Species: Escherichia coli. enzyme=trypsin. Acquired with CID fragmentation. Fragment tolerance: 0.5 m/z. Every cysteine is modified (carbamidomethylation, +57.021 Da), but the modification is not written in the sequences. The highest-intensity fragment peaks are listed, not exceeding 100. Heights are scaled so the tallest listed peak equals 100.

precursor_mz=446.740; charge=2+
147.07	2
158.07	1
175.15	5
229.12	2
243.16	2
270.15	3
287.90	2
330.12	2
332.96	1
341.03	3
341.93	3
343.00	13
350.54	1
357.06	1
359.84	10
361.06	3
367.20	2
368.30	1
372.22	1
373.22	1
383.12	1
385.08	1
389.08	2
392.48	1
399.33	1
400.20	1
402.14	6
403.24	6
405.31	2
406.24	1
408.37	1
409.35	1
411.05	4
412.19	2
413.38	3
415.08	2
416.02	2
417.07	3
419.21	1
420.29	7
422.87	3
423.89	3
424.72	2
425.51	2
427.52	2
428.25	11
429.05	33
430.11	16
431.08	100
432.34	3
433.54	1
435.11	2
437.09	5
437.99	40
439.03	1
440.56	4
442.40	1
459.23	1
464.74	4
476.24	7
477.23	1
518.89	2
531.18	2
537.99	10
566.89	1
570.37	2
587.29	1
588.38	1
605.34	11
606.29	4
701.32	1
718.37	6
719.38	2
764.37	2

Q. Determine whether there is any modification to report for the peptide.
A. No.

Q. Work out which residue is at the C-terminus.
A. Lysine, written K.

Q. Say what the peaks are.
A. {"437.99": "parent-H2O++", "605.34": "y(5)", "359.84": "y(6)++", "403.24": "y(7)++", "175.15": "b(2)", "606.29": "y(5) iso1", "270.15": "b(3)-H2O", "417.07": "b(4)"}

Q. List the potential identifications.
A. SSLESNKK
Match probability: 99%

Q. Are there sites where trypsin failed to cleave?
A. 1 missed: after K7.